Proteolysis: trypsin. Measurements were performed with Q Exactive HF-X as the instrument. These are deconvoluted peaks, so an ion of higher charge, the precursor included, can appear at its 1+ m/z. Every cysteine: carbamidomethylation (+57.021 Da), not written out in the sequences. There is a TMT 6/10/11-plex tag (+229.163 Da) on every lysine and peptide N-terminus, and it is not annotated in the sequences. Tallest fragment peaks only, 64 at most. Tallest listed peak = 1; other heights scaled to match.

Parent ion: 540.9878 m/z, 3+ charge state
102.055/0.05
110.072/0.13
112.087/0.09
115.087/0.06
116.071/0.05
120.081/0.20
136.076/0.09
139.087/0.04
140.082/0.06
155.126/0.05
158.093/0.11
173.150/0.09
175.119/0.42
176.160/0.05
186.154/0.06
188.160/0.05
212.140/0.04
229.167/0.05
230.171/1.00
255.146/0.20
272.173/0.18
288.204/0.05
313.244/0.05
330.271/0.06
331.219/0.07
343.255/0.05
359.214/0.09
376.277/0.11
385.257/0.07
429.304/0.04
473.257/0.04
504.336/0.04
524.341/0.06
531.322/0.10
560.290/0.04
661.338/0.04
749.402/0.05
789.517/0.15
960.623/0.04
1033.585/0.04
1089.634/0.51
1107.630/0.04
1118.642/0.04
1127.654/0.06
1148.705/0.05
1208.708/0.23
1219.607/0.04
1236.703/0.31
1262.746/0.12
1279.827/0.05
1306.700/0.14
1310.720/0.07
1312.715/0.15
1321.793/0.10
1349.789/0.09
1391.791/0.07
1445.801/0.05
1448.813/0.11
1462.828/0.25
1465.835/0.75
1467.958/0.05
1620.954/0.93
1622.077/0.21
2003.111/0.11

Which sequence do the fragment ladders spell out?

The precursor at m/z 540.9878 with charge 3+ has a neutral mass of 1619.942 Da.

y ions in order from the C-terminus, measured from water plus a proton (19.018):
y1 175.119: +156.101 = R
y2 272.173: +97.054 = P
y3 385.257: +113.084 = L/I
y(n) 960.623: +575.366 = unidentified residues
y(n) 1148.705: +188.082 = a gap that may be S + T (this step gives no order)
y(n) 1262.746: +114.041 = N
What is left from the last y ion to MH+: 358.20 = E with the terminal +229.16

Starting from a proton (1.007), the b series reads from the N-terminus:
b1 359.214: +358.207 = E with the terminal +229.16
b2 473.257: +114.043 = N
b3 560.290: +87.033 = S
b4 661.338: +101.048 = T
b6 1089.634: +428.296 = a gap that may be A + K(+229.16) (this step gives no order)
b7 1236.703: +147.069 = F
b8 1349.789: +113.086 = L/I
Taking water and the last b ion from MH+ leaves 253.15 = a gap that may be P + R (this step gives no order)

That gives ENST[428.296 Da]FLPR; these steps do not settle the rest. L is written for L/I.

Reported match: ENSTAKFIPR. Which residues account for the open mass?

428.296 = AK(+229.16) (calculated 428.295)
The whole peptide comes to 1619.940 Da, against 1619.942 measured.

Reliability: confident
Interpreted peaks: 102.06: imm(E), 112.09: imm(R-NH3), 120.08: imm(F), 158.09: y1-NH3, 175.12: y1, 230.17: intact tag, 255.15: y2-NH3, 272.17: y2, 331.22: a1, 359.21: b1, 385.26: y3, 473.26: b2, 560.29: b3, 661.34: b4, 960.62: y6, 1089.63: b6, 1148.71: y8, 1208.71: a7, 1236.70: b7, 1262.75: y9, 1321.79: a8, 1349.79: b8, 1620.95: precursor